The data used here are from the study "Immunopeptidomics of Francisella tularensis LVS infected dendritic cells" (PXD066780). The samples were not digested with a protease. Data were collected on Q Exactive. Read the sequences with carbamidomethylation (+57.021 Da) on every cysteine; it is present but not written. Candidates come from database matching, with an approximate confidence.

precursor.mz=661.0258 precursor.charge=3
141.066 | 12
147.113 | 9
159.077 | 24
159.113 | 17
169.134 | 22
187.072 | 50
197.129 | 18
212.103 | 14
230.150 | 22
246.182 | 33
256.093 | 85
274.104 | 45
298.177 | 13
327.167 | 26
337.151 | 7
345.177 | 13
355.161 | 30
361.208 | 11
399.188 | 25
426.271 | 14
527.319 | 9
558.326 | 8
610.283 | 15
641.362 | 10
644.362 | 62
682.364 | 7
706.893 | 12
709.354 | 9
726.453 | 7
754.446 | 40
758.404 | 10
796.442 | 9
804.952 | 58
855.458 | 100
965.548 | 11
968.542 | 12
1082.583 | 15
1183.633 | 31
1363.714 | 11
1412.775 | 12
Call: GESVPVTKTNLPNPSVDVK
ID confidence: 99%
Other candidates: none in contention
Modified residues: none
Elemental formula: C86H145N23O30
Theoretical neutral mass: 1980.0528 Da
Intensity explained: 82%
Cleavages seen: 13 of 18
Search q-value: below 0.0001
Measured neutral mass: 1980.056 Da
Peak annotations: 147.113 = y1; 246.182 = y2; 361.208 = y3; 644.362 = y6; 758.404 = y7; 855.458 = y8; 968.542 = y9; 1082.583 = y10; 1183.633 = y11; 1412.775 = y13; 706.893 = y13++; 804.952 = y15++; 187.072 = b2; 274.104 = b3; 796.442 = y15-NH3++; 256.093 = b3-H2O; 355.161 = b4-H2O; 159.077 = a2; 169.134 = int VP-CO; 197.129 = int VP; 212.103 = int PN; 230.150 = int TK; 298.177 = int PVT; 399.188 = int PSVD; 426.271 = int PVTK; 527.319 = int PVTKT; 610.283 = int PNPSVD; 641.362 = int PVTKTN